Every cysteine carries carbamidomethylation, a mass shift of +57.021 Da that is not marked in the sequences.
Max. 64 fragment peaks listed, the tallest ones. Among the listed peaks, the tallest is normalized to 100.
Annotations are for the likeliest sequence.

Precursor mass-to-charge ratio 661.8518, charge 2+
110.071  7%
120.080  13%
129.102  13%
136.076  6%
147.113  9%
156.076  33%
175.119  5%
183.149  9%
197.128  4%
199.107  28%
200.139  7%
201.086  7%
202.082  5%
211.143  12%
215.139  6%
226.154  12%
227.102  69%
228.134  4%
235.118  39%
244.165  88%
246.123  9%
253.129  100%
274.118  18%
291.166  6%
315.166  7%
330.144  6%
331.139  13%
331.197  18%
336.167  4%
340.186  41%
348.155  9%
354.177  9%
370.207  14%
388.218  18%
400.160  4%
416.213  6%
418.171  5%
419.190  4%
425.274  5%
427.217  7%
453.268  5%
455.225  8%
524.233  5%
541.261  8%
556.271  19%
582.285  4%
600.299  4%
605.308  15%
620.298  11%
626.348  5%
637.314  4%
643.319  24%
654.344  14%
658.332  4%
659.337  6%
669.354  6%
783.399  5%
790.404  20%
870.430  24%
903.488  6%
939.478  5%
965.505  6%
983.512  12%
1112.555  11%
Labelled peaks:
mz,ion
156.076,y1
253.129,y2
354.177,y3
455.225,y4
556.271,y5
669.354,y6
783.399,y7
870.430,y8
983.512,y9
1112.555,y10
605.308,y11++
211.143,b2
340.186,b3
453.268,b4
654.344,b6
235.118,y2-H2O
336.167,y3-H2O
965.505,y9-H2O
637.314,b6-NH3
183.149,a2
425.274,a4
626.348,a6
315.166,int. ISN
416.213,int. SNIT
427.217,int. PEIS
541.261,int. PEISN
110.071,Imm-H
Call: IPEISNITTTPH, 0.99
Monoisotopic mass: 1321.6878 Da | Precursor mass error: +1.0 ppm | Explained intensity: 46% | Bond coverage: 11 of 11 | From protein: Solute carrier family 15 member 4 (SLC15A4, Q8N697) | Location: 351-362 | Organism: Homo sapiens

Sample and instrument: Taxonomy: Homo sapiens. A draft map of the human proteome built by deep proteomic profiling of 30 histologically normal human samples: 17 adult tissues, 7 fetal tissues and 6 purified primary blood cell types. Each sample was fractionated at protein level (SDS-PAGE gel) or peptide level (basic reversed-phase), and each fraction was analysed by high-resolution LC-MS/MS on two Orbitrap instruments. Conditions of this sample: clinical group: histologically normal; time: adult; material: B cells; extract: basic reversed-phase peptide fractionation; method: basic reversed-phase fractionation, LTQ Orbitrap Elite; fraction: 12. Precursors were fragmented using HCD.